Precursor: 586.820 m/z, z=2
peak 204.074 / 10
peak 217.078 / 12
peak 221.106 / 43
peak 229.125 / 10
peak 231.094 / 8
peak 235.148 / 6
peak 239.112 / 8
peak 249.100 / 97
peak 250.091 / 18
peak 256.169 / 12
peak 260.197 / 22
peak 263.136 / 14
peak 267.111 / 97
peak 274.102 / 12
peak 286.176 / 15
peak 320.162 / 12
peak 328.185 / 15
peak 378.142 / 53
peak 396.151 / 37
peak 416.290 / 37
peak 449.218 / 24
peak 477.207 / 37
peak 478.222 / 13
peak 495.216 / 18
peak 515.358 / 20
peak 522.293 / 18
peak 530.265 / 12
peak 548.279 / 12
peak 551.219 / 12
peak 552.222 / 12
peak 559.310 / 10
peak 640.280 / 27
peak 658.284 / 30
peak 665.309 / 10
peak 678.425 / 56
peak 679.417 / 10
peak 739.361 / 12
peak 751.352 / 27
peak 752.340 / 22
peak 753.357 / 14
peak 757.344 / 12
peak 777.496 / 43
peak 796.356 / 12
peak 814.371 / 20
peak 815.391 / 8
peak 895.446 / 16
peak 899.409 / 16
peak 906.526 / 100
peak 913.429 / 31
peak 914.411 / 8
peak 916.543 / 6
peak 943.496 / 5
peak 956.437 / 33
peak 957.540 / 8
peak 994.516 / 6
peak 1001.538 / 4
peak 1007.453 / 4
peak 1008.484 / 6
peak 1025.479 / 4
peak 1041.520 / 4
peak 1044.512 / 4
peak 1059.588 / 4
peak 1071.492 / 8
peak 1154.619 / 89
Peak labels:
260.197 y2 +LK
416.290 y4 +GV
515.358 y5 +V
678.425 y6 +Y
777.496 y7 +V
906.526 y8 +E
522.293 y9 2+ +H
267.111 b2 +EH
396.151 b3 +E
495.216 b4 +V
658.284 b5 +Y
757.344 b6 +V
814.371 b7 +G
913.429 b8 +V
249.100 b2-H2O
378.142 b3-H2O
477.207 b4-H2O
640.280 b5-H2O
796.356 b7-H2O
895.446 b8-H2O
239.112 a2
320.162 int. YVG
Best hit: EHEVYVGVLK
Assignment confidence: 0.99
Alternative assignments: none found
Modifications: none; Intensity explained: 58%; Cleavages seen: 8 of 9; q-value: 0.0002

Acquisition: The sample derives from Oncorhynchus mykiss. Sample details: material: posterior intestinal mucosa; treatment: Yersinia ruckeri biotype 2 (A7959-11) bath exposure; time: 3 days post exposure; extract: FASP tryptic digest. Enzyme: trypsin. Which instrument? TripleTOF 5600.